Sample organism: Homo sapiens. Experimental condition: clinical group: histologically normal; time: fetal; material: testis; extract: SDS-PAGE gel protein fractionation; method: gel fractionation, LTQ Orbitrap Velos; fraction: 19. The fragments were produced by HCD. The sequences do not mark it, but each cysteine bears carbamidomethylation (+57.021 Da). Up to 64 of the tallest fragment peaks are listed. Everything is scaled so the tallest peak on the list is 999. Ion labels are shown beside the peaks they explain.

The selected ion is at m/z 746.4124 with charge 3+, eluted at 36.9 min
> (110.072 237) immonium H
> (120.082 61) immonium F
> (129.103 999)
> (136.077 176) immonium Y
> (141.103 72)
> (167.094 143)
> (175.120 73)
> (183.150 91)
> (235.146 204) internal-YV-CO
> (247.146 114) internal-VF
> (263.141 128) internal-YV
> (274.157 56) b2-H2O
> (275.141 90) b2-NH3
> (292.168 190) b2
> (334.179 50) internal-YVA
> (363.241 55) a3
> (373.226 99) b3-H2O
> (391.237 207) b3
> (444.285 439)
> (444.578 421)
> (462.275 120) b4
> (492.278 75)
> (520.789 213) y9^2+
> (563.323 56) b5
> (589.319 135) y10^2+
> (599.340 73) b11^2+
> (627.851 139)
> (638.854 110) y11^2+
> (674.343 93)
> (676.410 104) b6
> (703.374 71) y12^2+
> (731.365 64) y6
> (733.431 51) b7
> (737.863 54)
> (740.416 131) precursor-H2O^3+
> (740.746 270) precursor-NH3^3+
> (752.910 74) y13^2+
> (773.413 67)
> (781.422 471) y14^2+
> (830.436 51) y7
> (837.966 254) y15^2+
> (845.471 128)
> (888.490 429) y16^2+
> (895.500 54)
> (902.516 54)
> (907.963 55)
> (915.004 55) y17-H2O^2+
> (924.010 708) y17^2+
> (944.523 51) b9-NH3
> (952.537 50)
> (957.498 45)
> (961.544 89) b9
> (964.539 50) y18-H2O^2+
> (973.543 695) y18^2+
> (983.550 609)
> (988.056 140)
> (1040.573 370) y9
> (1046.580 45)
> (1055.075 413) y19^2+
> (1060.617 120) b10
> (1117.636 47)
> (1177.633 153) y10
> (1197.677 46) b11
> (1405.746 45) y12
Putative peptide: KYVATLGVEVHPLVFHTNRG
Probability: 99%
Modified residues: none | Error: +1.7 ppm | Share of listed intensity explained: 65% | Protein: GTP-binding nuclear protein Ran (RAN, P62826) | Position in protein: 38-57